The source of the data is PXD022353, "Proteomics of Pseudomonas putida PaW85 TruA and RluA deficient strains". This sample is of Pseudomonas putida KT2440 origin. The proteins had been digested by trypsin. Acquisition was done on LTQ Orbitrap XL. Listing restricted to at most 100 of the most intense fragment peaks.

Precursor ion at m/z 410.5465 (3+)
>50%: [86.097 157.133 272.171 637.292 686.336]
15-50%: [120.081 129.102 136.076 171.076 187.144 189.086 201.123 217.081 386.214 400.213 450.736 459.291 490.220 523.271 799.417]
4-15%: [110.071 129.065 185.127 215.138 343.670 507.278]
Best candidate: TDLTLYHNPR (prob. 0.99)
Formula: C54H84N16O17; Intensity explained: 63%; Bond coverage: 7 of 9; Protein match: Arsenate reductase (yfgD, Q88MC8); Protein positions: 2-11; Species: Pseudomonas putida; Measured neutral mass: 1228.618 Da; Residues whose order the peaks leave open: T1-D2, P9-R10
Peak annotations: 86.097 immonium L/I, 110.071 immonium H, 136.076 immonium Y, 187.144 int. LT-CO, 189.086 a2, 215.138 int. LT, 217.081 b2, 272.171 y2, 343.670 y5++, 386.214 y3, 400.213 y6++, 450.736 y7++, 507.278 y8++, 523.271 y4, 686.336 y5, 799.417 y6